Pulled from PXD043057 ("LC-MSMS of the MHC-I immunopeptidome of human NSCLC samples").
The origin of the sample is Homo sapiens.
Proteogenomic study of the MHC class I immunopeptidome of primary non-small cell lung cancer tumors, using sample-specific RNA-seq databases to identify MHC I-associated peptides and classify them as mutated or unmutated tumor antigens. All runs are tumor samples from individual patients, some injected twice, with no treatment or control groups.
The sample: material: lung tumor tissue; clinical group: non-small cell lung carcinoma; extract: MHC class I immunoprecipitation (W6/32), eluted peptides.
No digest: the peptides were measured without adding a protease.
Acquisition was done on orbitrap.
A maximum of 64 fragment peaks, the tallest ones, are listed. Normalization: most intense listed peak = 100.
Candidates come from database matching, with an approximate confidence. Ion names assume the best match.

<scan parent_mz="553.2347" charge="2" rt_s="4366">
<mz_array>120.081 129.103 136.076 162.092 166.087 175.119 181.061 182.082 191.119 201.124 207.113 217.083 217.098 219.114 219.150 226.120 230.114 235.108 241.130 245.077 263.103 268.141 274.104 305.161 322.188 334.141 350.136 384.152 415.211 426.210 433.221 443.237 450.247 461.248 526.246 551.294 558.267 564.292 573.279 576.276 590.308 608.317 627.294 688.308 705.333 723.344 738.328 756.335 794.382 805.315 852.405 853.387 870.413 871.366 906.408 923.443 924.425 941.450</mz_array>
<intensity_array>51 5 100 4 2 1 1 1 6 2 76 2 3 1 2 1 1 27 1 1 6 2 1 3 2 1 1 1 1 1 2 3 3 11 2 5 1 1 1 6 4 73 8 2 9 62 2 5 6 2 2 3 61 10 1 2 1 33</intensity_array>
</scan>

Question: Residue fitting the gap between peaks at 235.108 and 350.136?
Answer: Observed difference: 115.028. Matching residue: aspartate (D). Residue mass: 115.027.

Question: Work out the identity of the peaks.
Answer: 120.081 = imm F, 166.087 = y(1), 207.113 = a(2), 217.098 = b(2)-H2O, 235.108 = b(2), 305.161 = y(2)-NH3, 322.188 = y(2), 350.136 = b(3), 526.246 = y(4), 627.294 = y(5), 738.328 = y(6)-H2O, 756.335 = y(6), 871.366 = y(7)

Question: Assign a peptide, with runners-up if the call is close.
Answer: {"SFDETCTRF": 0.99}

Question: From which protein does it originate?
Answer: 3-phosphoinositide-dependent protein kinase 1 (PDPK1, O15530), residues 176 to 184; it is shared, with other genes numbering 1.

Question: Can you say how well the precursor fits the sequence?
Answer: The computed m/z is 553.2346; the error is therefore +0.2 ppm.

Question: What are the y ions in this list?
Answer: y1, y2, y4, y5, y6 and y7.